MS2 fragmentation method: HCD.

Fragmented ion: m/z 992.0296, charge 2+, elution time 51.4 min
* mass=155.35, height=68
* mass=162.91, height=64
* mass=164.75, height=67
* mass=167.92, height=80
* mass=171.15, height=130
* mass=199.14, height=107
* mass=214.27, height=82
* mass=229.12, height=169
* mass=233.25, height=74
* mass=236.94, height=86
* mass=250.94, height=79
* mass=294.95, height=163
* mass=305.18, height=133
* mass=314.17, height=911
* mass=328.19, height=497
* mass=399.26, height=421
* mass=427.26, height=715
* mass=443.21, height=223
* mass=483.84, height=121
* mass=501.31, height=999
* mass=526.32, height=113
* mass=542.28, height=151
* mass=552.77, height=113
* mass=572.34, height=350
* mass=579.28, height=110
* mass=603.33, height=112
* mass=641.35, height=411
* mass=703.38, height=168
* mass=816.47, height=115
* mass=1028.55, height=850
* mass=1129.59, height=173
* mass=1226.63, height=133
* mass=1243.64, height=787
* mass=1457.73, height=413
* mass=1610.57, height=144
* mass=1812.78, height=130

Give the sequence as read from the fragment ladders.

Precursor m/z 992.0296, charge 2+, neutral mass 1982.045 Da.

y ladder (C-terminus first), start = water + proton (19.018):
y? 305.18: +286.16 = an unread stretch
y? 501.31: +196.13 = possibly P + V
y? 572.34: +71.03 = A
y? 703.38: +131.04 = M
y? 816.47: +113.09 = L/I
y? 1028.55: +212.08 = possibly D + P
y? 1129.59: +101.04 = T
y? 1243.64: +114.05 = N
y? 1457.73: +214.09 = possibly D + V
Interval from the last y ion to the full peptide (MH+): 525.32 = an unread stretch

Stepping through the b ions from the N-terminus, beginning from a proton (1.007):
b2 199.14: +198.13 = tentatively V + V
b3 314.17: +115.03 = D
b4 427.26: +113.09 = L/I
b5 526.32: +99.06 = V
b6 641.35: +115.03 = D

The complement of y 1243.64 lies 99.07 from b 641.35: V

So far the sequence reads (198.13 Da)DLVDVNT(212.08 Da)LMA(196.13 Da)(286.16 Da), with masses in place of the unread parts. I and L are not distinguished.

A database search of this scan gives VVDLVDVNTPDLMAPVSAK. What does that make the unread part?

VV weighs 198.137, for the gap of 198.13.
PD weighs 212.080, for the gap of 212.08.
PV weighs 196.121, for the gap of 196.13.
SAK weighs 286.164, for the gap of 286.16.
Its calculated mass is 1982.039 Da, and the precursor gives 1982.045.

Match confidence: 99%
Peak assignments:
171.15 → a2
199.14 → b2
229.12 → internal-DL
305.18 → y3
314.17 → b3
328.19 → internal-VDL
399.26 → a4
427.26 → b4
443.21 → internal-DLVD
501.31 → y5
526.32 → b5
572.34 → y6
641.35 → b6
703.38 → y7
816.47 → y8
1028.55 → y10
1129.59 → y11
1243.64 → y12
1457.73 → y14